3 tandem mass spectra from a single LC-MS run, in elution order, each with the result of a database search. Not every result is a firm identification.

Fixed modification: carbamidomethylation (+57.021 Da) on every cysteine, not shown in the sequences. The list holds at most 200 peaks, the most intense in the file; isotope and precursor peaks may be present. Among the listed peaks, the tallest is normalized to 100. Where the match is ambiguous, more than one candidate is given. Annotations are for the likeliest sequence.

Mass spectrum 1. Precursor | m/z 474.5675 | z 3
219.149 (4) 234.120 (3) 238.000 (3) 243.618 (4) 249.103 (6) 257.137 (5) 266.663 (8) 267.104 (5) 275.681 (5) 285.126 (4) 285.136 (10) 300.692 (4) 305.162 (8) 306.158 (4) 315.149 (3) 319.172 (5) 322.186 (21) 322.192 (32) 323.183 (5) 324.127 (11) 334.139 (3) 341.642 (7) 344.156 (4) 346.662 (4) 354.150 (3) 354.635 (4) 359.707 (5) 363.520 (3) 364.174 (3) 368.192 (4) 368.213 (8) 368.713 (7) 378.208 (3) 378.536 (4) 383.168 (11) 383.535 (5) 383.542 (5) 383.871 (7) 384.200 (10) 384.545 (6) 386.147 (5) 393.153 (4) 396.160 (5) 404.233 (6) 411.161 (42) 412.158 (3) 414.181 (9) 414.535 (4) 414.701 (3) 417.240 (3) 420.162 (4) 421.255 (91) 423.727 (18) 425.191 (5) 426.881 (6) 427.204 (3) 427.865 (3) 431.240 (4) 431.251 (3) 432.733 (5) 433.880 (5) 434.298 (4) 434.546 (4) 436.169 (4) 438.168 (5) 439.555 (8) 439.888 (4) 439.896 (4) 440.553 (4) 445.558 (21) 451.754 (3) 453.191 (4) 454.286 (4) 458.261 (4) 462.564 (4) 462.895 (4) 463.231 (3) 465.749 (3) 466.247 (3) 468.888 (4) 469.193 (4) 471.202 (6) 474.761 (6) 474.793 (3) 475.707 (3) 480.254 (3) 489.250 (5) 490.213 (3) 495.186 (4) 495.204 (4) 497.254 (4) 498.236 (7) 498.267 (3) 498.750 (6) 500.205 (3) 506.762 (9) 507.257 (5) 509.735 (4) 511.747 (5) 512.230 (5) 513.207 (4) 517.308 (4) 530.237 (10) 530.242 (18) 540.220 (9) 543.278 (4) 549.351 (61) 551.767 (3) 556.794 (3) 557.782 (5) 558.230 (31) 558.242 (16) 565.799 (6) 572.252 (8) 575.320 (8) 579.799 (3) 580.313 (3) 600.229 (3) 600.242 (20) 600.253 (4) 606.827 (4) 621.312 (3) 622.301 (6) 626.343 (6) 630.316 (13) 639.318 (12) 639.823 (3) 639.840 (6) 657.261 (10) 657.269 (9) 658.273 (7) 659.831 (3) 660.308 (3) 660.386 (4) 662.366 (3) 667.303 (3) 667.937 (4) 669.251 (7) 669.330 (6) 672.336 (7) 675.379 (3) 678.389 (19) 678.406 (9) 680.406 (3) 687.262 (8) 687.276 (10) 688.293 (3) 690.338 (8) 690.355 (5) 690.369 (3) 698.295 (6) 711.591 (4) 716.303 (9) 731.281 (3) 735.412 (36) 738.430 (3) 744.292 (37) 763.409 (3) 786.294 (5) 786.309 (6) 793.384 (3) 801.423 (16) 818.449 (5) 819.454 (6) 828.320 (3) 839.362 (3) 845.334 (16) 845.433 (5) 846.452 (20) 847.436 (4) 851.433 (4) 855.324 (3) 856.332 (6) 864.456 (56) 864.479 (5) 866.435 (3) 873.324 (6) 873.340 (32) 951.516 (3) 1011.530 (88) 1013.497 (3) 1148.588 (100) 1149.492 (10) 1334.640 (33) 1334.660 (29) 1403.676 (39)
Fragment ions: none made
Putative peptide: unknown

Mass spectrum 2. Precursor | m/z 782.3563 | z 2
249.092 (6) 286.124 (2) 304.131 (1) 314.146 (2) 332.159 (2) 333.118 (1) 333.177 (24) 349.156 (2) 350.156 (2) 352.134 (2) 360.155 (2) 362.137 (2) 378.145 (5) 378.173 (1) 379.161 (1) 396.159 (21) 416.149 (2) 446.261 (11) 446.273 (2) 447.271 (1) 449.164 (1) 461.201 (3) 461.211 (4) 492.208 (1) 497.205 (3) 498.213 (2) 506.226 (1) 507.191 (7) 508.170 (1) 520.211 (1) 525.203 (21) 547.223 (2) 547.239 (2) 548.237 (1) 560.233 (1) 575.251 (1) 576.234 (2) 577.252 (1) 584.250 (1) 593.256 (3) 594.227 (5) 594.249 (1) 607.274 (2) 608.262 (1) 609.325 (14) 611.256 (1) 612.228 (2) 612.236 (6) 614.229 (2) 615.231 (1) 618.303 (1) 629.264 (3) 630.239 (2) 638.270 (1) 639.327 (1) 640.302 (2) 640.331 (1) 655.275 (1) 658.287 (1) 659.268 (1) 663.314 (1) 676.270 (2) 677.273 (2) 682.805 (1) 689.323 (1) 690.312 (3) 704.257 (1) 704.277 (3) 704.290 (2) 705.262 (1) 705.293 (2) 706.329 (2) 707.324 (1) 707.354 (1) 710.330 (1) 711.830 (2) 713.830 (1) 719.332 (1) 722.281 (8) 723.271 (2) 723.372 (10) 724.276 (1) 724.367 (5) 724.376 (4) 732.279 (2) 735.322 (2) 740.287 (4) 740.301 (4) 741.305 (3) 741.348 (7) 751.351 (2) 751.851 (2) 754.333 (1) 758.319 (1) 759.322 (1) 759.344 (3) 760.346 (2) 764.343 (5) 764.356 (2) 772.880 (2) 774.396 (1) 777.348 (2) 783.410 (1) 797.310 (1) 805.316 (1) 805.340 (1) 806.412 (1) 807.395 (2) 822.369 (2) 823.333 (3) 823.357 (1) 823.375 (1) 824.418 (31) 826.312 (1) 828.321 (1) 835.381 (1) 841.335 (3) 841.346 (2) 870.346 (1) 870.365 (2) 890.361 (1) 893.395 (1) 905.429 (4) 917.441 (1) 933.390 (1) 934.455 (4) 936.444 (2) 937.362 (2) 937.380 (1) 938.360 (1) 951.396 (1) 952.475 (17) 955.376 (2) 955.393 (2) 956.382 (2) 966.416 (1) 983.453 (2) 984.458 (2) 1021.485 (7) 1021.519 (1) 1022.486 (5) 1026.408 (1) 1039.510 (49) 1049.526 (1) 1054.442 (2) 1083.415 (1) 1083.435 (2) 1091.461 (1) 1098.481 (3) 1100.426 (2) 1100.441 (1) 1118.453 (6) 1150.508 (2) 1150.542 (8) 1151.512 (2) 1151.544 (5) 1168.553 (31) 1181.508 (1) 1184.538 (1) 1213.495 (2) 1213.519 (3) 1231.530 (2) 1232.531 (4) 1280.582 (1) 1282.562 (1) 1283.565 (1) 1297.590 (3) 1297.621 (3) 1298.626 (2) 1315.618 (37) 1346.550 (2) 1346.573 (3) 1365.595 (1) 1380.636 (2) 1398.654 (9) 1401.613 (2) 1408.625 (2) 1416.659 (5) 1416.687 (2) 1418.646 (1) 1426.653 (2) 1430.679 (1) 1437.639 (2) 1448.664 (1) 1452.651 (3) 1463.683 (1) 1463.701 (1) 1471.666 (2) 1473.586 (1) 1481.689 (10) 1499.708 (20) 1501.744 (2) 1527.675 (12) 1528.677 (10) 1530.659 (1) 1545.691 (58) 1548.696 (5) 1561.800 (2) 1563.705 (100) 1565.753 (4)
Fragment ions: none made
Putative peptide: no confident match
Seems to contain ions of: M(+15.99)TFESQTNYLNAK (2+), giving 249.092 (b2) | 396.159 (b3) | 525.203 (b4) | 612.236 (b5) | 740.287 (b6) | 841.335 (b7) | 955.376 (b8) | 1118.453 (b9) | 1231.530 (b10)

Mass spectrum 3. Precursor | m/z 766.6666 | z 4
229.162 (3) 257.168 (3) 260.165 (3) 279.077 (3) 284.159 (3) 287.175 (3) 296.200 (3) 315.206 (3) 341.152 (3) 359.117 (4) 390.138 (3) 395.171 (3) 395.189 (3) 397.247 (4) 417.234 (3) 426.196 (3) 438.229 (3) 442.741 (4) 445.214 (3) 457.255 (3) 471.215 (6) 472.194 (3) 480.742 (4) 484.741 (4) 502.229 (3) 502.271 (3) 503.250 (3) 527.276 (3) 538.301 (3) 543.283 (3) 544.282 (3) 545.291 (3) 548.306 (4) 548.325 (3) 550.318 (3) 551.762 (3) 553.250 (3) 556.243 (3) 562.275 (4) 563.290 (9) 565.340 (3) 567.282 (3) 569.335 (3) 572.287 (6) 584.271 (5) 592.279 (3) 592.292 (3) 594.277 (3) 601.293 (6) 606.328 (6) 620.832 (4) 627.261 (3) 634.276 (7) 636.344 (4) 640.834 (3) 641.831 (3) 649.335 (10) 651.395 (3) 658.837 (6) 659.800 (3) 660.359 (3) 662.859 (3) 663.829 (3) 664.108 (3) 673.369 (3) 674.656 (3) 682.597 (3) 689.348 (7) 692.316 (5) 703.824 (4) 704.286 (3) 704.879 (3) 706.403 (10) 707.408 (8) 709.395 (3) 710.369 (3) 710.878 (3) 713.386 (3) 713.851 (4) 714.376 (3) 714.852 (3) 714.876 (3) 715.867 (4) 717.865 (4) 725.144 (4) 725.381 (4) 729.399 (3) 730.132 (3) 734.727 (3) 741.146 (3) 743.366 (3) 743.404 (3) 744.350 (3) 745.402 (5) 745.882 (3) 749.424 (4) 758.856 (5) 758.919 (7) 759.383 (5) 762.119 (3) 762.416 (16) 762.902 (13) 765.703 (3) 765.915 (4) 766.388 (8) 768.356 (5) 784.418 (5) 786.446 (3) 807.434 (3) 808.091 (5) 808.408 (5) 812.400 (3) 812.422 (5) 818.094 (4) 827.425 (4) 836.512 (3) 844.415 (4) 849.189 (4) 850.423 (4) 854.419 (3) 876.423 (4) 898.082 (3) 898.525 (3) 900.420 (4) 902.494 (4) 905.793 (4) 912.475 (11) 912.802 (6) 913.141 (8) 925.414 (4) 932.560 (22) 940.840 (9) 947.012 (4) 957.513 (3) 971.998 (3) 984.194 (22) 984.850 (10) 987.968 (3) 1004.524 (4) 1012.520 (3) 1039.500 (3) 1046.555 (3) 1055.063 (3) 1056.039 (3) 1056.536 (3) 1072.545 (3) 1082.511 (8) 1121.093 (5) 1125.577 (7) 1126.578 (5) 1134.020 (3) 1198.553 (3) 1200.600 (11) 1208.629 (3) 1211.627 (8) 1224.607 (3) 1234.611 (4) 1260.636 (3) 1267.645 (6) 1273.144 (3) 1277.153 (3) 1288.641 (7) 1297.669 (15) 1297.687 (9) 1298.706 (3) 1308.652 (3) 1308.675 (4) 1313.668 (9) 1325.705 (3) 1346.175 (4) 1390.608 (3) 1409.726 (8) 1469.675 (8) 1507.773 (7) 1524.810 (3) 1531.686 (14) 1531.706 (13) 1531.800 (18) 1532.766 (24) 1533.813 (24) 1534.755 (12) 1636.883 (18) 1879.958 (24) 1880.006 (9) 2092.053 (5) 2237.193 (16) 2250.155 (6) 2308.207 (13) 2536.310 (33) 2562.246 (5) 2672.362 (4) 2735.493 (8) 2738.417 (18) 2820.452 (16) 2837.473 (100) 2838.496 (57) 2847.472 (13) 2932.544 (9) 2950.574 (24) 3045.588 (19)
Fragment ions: none made
Putative peptide: unidentified

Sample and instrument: The sample originates from Chryseobacterium nematophagum. Experimental condition: material: culture supernatant (secreted proteins); genotype: wild type; time: overnight culture; extract: TCA precipitation. The digest was prepared with trypsin. Recorded on timsTOF HT.